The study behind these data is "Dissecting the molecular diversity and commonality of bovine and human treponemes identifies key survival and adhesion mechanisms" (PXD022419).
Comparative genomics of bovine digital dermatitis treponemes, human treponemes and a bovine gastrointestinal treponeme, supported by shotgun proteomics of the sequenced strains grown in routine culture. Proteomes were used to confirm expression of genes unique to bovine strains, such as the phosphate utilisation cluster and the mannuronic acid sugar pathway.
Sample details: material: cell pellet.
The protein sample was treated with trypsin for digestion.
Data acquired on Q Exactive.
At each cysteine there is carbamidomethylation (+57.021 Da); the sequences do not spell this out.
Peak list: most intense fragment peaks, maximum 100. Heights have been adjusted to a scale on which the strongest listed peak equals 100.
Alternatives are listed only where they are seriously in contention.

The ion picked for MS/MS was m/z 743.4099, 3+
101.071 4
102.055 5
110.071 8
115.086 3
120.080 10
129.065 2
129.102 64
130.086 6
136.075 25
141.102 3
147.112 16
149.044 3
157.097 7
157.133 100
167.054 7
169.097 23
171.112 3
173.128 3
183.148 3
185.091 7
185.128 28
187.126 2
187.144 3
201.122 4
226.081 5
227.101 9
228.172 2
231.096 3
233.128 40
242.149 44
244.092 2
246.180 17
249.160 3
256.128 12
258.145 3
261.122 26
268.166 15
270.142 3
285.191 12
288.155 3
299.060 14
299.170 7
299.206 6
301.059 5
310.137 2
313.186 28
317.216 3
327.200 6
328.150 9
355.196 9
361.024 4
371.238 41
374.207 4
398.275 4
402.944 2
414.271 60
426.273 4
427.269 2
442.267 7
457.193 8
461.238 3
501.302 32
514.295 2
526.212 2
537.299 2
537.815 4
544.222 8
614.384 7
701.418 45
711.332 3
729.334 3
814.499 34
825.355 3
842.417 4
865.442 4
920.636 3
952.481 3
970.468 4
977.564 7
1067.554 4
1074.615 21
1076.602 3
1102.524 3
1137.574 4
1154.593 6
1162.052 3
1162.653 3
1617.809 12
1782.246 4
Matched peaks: 147.112 y1 | 246.180 y2 | 317.216 y3 | 414.271 y4 | 501.302 y5 | 614.384 y6 | 701.418 y7 | 814.499 y8 | 977.564 y9 | 1074.615 y10 | 537.815 y10++ | 185.128 b2 | 242.149 b3 | 313.186 b4 | 426.273 b5 | 1154.593 b12 | 129.102 y1-H2O | 130.086 y1-NH3 | 228.172 y2-H2O | 299.206 y3-H2O | 1137.574 b12-NH3 | 157.133 a2 | 285.191 a4 | 398.275 a5 | 101.071 internal-GA-CO | 129.065 internal-GA | 141.102 internal-PA-CO | 157.097 internal-SP-CO | 169.097 internal-PA | 171.112 internal-IG | 173.128 internal-LS-CO | 185.091 internal-SP | 201.122 internal-LS | 227.101 internal-PE | 231.096 internal-ET | 233.128 internal-PY-CO | 256.128 internal-SPA | 261.122 internal-PY | 268.166 internal-PAV | 270.142 internal-SIS-H2O | 288.155 internal-SIS | 299.170 internal-GALG | 310.137 internal-PET-H2O | 328.150 internal-PET | 355.196 internal-KPE | 374.207 internal-PYL | 457.193 internal-PETE | 461.238 internal-SPYL | 544.222 internal-PETES | 102.055 Imm-E | 136.075 Imm-Y
Candidate peptides:
1) AIGALGKPETESPYLSISPAVK 99%
PTMs: none | Molecular formula: C101H166N24O32 | Error: -1.0 ppm | Matched intensity: 80% | Bonds covered: 14 of 21 | From protein: Alpha-2-macroglobulin domain-containing protein (HMPREF9195_01660, A0AA87NR55) | Stretches of unproven order: A1-I2, G6-S12